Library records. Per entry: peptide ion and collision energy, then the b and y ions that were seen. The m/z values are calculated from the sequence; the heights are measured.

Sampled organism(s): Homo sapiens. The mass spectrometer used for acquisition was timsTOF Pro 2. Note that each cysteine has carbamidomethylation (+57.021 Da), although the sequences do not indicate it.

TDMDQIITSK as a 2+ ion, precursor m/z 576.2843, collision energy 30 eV
(217.082; 370) b2
(234.145; 647) y2
(335.193; 773) y3
(348.122; 349) b3
(448.277; 403) y4
(463.149; 202) b4
(561.361; 374) y5
(591.208; 210) b5
(689.419; 782) y6
(704.292; 370) b6
(804.446; 1000) y7
(817.376; 130) b7
(918.424; 122) b8
(935.487; 681) y8
(1050.514; 252) y9

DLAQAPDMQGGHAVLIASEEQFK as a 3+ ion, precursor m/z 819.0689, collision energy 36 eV
(229.118; 255) b2
(300.155; 189) b3
(422.240; 124) y3
(428.214; 198) b4
(499.251; 263) b5
(551.282; 74) y4
(596.304; 166) b6
(611.269; 59) b12(2+)
(646.788; 103) b13(2+)
(680.325; 42) y5
(696.322; 90) b14(2+)
(743.388; 164) y14(2+)
(752.864; 190) b15(2+)
(767.357; 50) y6
(807.418; 139) y15(2+)
(809.406; 67) b16(2+)
(838.394; 114) y7
(842.371; 50) b8
(872.938; 110) y16(2+)
(930.451; 139) y17(2+)
(951.478; 84) y8
(970.430; 154) b9
(978.978; 1000) y18(2+)
(1014.496; 398) y19(2+)
(1064.562; 122) y9
(1078.526; 236) y20(2+)
(1114.044; 103) y21(2+)
(1155.047; 110) b22(2+)
(1163.631; 80) y10
(1234.668; 78) y11

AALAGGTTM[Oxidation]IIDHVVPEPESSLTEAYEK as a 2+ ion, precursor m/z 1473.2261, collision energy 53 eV
(439.219; 839) y3
(740.346; 589) y6
(853.430; 179) y7
(903.460; 500) b10
(1016.544; 1000) b11
(1027.494; 232) y9
(1131.571; 214) b12
(1367.699; 250) b14
(1466.767; 893) b15
(1479.685; 196) y13
(1578.753; 607) y14

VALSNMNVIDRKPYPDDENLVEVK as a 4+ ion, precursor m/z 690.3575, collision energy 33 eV
(246.181; 661) y2
(375.224; 945) y3
(474.292; 826) y4
(579.288; 550) y10(2+)
(587.376; 202) y5
(607.322; 1000) b11(2+)
(616.312; 679) b6
(660.820; 826) y11(2+)
(709.346; 963) y12(2+)
(730.355; 578) b7
(773.393; 367) y13(2+)
(801.427; 780) b14(2+)
(829.424; 596) b8
(830.462; 92) y7
(851.444; 440) y14(2+)
(907.467; 661) b16(2+)
(908.957; 816) y15(2+)
(945.489; 211) y8
(965.499; 624) y16(2+)
(1057.535; 376) b10
(1060.516; 275) y9
(1072.055; 624) y18(2+)
(1086.523; 293) b19(2+)
(1143.065; 495) b20(2+)
(1157.568; 679) y10
(1320.632; 449) y11

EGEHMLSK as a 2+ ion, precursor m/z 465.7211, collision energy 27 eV
(234.145; 634) y2
(316.114; 451) b3
(347.229; 360) y3
(453.173; 384) b4
(478.269; 542) y4
(584.213; 1000) b5
(615.328; 683) y5
(697.297; 469) b6
(744.371; 305) y6
(784.329; 500) b7
(801.392; 384) y7

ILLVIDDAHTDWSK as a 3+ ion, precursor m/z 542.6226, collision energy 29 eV
(227.175; 271) b2
(340.259; 134) b3
(420.224; 275) y3
(422.701; 344) y7(2+)
(439.328; 100) b4
(480.215; 326) y8(2+)
(535.251; 247) y4
(537.728; 337) y9(2+)
(594.270; 1000) y10(2+)
(636.299; 158) y5
(643.804; 292) y11(2+)
(700.346; 612) y12(2+)
(756.888; 275) y13(2+)
(773.358; 688) y6
(844.395; 251) y7
(959.422; 182) y8
(990.562; 134) b9
(1074.449; 258) y9
(1187.533; 402) y10
(1286.601; 117) y11

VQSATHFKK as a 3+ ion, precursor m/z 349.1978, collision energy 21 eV
(275.208; 235) y2
(330.695; 796) y5(2+)
(386.193; 286) b7(2+)
(409.730; 867) y7(2+)
(422.276; 571) y3
(473.759; 1000) y8(2+)
(559.335; 633) y4
(660.383; 623) y5
(731.420; 602) y6
(818.452; 857) y7

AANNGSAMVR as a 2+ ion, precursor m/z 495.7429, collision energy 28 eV
(257.124; 481) b3
(274.187; 1000) y2
(405.228; 509) y3
(476.265; 425) y4
(515.221; 490) b6
(563.297; 500) y5
(586.258; 642) b7
(620.318; 406) y6
(717.298; 670) b8
(734.361; 660) y7
(816.367; 94) b9
(848.404; 443) y8
(919.441; 311) y9

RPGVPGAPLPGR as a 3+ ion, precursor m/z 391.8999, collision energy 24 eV
(270.169; 498) y5(2+)
(311.183; 291) b3
(329.193; 800) y3
(334.198; 160) y7(2+)
(382.724; 193) y8(2+)
(410.251; 563) b4
(442.277; 102) y4
(539.330; 1000) y5
(564.325; 975) b6
(610.367; 127) y6
(635.362; 349) b7
(667.389; 251) y7
(764.441; 84) y8
(845.499; 47) b9

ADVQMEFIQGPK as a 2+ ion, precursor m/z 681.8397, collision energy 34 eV
(244.166; 76) y2
(286.140; 69) b3
(301.187; 292) y3
(414.198; 322) b4
(429.246; 202) y4
(542.330; 257) y5
(545.239; 317) b5
(674.281; 144) b6
(689.398; 588) y6
(818.441; 986) y7
(821.350; 96) b7
(934.434; 80) b8
(949.481; 1000) y8
(1062.492; 86) b9
(1077.540; 388) y9
(1119.514; 27) b10
(1176.608; 73) y10
(1291.635; 74) y11

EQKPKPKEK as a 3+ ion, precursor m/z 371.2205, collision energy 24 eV
(251.155; 272) y4(2+)
(276.155; 499) y2
(404.250; 1000) y3
(418.753; 133) b7(2+)
(483.256; 167) b4
(483.274; 226) b8(2+)
(501.303; 161) y4
(629.398; 217) y5
(708.404; 211) b6
(726.451; 71) y6
(836.499; 74) b7
(854.546; 149) y7